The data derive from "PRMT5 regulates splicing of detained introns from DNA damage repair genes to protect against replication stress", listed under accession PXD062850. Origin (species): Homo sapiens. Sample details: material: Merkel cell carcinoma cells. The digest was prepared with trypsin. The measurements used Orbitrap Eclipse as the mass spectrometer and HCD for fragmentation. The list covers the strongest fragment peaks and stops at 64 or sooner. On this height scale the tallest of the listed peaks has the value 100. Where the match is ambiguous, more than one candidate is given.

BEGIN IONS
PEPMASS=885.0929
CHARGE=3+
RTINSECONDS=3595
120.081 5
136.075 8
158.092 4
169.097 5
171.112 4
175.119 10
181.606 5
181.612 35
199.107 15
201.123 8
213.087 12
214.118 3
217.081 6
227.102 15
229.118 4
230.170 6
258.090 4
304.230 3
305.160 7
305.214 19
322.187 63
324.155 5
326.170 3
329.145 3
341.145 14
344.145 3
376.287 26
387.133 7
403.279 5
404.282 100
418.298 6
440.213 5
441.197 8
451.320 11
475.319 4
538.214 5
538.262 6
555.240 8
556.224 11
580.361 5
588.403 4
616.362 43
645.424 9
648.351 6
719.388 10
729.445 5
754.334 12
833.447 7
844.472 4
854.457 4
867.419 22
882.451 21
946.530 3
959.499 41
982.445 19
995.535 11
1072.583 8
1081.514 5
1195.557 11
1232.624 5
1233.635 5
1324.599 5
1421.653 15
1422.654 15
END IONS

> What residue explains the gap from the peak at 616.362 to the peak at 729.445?
Gap 113.083: leucine or isoleucine (L/I), residue mass 113.084.

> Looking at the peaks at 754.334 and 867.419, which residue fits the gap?
Observed 113.085, residue mass 113.084, matched to leucine or isoleucine (L/I).

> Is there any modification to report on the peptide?
The answer is yes: a TMTpro tag on the N-terminus and carbamidomethylation on C8.

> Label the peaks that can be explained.
mz,ion
175.119,y1 +R
322.187,y2 +F
538.262,y4 +TD
754.334,y6 +SE
867.419,y7 +I
982.445,y8 +D
1081.514,y9 +V
1195.557,y10 +N
1324.599,y11 +E
1421.653,y12 +P
404.282,b1 +[TMTpro]-V
616.362,b3 +PD
729.445,b4 +I
844.472,b5 +D
959.499,b6 +D
1072.583,b7 +I
1232.624,b8 +C[Carbamidomethyl]
158.092,y1-NH3
305.160,y2-NH3
376.287,a1
199.107,int. PE-CO
201.123,int. IS
213.087,int. PD
214.118,int. NV
217.081,int. SE
227.102,int. PE
229.118,int. DI
258.090,int. C[Carbamidomethyl]P
326.170,int. PDI
329.145,int. NVD
341.145,int. PEN
344.145,int. DID
387.133,int. C[Carbamidomethyl]PE
440.213,int. PENV
441.197,int. PDID
555.240,int. PENVD
556.224,int. PDIDD
120.081,imm. F
305.214,whole tag
1233.635,b8 M+1
1422.654,y12 M+1

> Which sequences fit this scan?
[TMTpro]-VPDIDDIC[Carbamidomethyl]PENVDISETDFR
Conf.: confident